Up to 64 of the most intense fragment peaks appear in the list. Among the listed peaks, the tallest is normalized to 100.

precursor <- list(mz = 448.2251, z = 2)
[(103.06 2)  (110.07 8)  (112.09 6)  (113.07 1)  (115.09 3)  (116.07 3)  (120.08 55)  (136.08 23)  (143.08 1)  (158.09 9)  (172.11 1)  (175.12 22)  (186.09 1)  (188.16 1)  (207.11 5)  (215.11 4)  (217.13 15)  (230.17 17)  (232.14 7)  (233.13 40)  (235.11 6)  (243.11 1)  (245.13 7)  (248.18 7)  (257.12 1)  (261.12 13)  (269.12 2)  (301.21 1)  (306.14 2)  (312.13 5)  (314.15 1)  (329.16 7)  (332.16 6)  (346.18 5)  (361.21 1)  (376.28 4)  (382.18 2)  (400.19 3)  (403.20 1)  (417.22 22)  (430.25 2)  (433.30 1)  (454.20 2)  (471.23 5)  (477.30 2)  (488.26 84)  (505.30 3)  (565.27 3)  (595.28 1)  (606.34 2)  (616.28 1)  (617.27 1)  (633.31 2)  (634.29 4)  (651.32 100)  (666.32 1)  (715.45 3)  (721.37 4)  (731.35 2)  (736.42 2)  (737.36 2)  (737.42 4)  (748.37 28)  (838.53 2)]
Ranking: {"FPYAANGR": "99%"}
Formula: C41H58N12O11; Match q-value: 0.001; Neutral mass: 894.436 Da
Explained peaks:
[(103.06 2)(unassigned)  (110.07 8)(unassigned)  (112.09 6)(R-NH3 immonium)  (113.07 1)(unassigned)  (115.09 3)(int(AA-CO))  (116.07 3)(unassigned)  (120.08 55)(F immonium)  (136.08 23)(Y immonium)  (143.08 1)(int(AA))  (158.09 9)(y(1)-NH3)  (172.11 1)(unassigned)  (175.12 22)(y(1))  (186.09 1)(int(AN))  (188.16 1)(unassigned)  (207.11 5)(int(YA-CO))  (215.11 4)(y(2)-NH3)  (217.13 15)(a(2))  (230.17 17)(unassigned)  (232.14 7)(y(2))  (233.13 40)(int(PY-CO))  (235.11 6)(int(YA))  (243.11 1)(int(ANG))  (245.13 7)(b(2))  (248.18 7)(unassigned)  (257.12 1)(int(AAN))  (261.12 13)(int(PY))  (269.12 2)(unassigned)  (301.21 1)(unassigned)  (306.14 2)(int(YAA))  (312.13 5)(unassigned)  (314.15 1)(int(AANG))  (329.16 7)(y(3)-NH3)  (332.16 6)(int(PYA))  (346.18 5)(y(3))  (361.21 1)(unassigned)  (376.28 4)(unassigned)  (382.18 2)(unassigned)  (400.19 3)(y(4)-NH3)  (403.20 1)(int(PYAA))  (417.22 22)(y(4))  (430.25 2)(unassigned)  (433.30 1)(unassigned)  (454.20 2)(unassigned)  (471.23 5)(y(5)-NH3)  (477.30 2)(unassigned)  (488.26 84)(y(5))  (505.30 3)(unassigned)  (565.27 3)(unassigned)  (595.28 1)(unassigned)  (606.34 2)(unassigned)  (616.28 1)(unassigned)  (617.27 1)(unassigned)  (633.31 2)(unassigned)  (634.29 4)(y(6)-NH3)  (651.32 100)(y(6))  (666.32 1)(unassigned)  (715.45 3)(unassigned)  (721.37 4)(unassigned)  (731.35 2)(y(7)-NH3)  (736.42 2)(unassigned)  (737.36 2)(unassigned)  (737.42 4)(unassigned)  (748.37 28)(y(7))  (838.53 2)(unassigned)]

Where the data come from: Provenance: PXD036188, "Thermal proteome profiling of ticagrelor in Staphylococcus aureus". Source organism: Staphylococcus aureus. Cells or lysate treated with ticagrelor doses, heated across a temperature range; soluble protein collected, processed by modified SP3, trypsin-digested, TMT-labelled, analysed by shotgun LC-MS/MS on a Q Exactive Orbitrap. Sample conditions: tmt mix: ticagrelor doses and temperatures (2D thermal proteome profiling). The proteins were cleaved with trypsin. The experiment used Q Exactive as its mass spectrometer.